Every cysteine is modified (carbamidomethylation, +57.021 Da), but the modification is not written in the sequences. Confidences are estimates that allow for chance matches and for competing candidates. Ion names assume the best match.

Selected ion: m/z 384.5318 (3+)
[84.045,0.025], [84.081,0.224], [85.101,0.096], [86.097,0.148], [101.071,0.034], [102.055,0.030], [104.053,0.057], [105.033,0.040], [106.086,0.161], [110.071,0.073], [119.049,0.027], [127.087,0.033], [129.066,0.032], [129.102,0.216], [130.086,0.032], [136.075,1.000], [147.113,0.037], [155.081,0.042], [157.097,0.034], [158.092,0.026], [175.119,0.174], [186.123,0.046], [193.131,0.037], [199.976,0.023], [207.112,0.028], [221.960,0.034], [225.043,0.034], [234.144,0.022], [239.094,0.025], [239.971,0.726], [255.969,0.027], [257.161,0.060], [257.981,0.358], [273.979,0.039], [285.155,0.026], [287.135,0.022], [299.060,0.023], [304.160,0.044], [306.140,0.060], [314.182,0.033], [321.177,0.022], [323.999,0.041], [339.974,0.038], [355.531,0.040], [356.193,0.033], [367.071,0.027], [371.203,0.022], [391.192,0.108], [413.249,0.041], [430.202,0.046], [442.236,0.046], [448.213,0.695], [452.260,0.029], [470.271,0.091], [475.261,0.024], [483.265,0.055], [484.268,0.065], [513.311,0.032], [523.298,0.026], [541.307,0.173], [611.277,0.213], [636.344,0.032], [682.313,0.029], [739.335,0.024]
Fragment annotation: 175.119 y1, 304.160 y2, 391.192 y3, 448.213 y4, 611.277 y5, 306.140 y5^2+, 682.313 y6, 739.335 y7, 186.123 b2, 314.182 b4, 413.249 b5, 470.271 b6, 541.307 b7, 158.092 y1-17, 287.135 y2-17, 430.202 y4-18, 452.260 b6-18, 523.298 b7-18, 513.311 a7, 101.071 internal GA-28, 129.066 internal GA, 129.102 internal VG-28, 157.097 internal VG, 257.161 internal KGA, 285.155 internal GAVG, 84.045 immonium E-18, 84.081 immonium K-17, 102.055 immonium E, 136.075 immonium Y
Top hit: GKGAVGAYGSER (near certain)
Modified residues: none
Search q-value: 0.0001
Neutral mass: 1150.574 Da

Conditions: Organisms in this study: Homo sapiens and Mus musculus. The protease here was trypsin. The peptides were measured on Q Exactive.